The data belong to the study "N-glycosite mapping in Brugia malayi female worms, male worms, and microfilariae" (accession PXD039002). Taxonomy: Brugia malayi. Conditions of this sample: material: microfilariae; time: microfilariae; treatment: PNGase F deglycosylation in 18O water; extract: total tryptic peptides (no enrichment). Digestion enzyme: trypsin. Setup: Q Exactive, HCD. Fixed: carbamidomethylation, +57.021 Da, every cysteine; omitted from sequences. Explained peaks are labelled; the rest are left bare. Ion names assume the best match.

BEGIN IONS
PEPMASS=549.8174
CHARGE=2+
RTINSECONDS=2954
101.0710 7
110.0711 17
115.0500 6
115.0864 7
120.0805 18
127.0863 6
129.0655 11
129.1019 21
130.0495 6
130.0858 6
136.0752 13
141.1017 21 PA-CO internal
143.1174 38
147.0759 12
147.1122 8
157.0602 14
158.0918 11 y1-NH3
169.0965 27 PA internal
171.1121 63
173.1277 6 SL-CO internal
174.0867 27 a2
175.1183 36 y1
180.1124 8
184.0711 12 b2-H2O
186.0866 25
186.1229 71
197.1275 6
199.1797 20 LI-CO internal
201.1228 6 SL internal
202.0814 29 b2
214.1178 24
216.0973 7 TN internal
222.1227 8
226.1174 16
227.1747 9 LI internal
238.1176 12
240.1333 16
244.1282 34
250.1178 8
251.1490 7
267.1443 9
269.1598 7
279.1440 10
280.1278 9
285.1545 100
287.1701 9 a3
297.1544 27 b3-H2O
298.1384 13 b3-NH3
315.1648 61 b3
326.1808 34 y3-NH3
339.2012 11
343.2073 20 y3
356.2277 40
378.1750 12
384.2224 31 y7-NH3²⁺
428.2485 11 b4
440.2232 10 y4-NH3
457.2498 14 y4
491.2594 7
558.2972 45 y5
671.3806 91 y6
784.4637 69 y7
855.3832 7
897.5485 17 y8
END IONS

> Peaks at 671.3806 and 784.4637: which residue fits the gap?
The residue mass of leucine or isoleucine (L/I) is 113.0841, which matches the gap of 113.0831.

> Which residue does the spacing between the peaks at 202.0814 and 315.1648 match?
Spacing 113.0834 -> leucine or isoleucine (L/I), residue mass 113.0841.

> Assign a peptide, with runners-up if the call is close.
1) NSLIITNPAR | 99%

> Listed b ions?
b2, b3 and b4.

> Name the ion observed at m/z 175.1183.
The ion y1 accounts for m/z 175.1183: the last residue (R), charge 1+.

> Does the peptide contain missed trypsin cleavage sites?
The peptide contains none.